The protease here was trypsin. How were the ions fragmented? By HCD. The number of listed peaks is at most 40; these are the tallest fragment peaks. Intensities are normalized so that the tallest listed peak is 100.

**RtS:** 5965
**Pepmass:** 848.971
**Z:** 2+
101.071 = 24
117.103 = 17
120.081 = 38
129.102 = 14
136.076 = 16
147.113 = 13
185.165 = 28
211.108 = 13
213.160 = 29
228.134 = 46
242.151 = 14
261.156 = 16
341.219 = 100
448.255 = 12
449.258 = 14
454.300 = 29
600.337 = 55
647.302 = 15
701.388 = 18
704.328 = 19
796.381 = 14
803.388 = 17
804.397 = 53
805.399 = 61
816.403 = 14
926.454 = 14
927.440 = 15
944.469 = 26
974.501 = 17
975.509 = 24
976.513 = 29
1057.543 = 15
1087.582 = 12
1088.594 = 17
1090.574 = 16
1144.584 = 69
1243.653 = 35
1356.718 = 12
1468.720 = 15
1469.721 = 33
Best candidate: IVQLVSIQDTPLENK 90%
Modifications: none; Chemical formula: C75H129N19O25; Share of listed intensity explained: 55%; Bonds covered: 11 of 14; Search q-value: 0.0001; Neutral mass: 1695.927 Da; Order not shown by the fragments: I1-V2, P11-E13
What each peak is:
147.113: y1
261.156: y2
600.337: y5
701.388: y6
816.403: y7
944.469: y8
1057.543: y9
1144.584: y10
1243.653: y11
213.160: b2
341.219: b3
454.300: b4
129.102: y1-H2O
926.454: y8-H2O
927.440: y8-NH3
185.165: a2
228.134: internal VQ
242.151: internal QL
101.071: imm. Q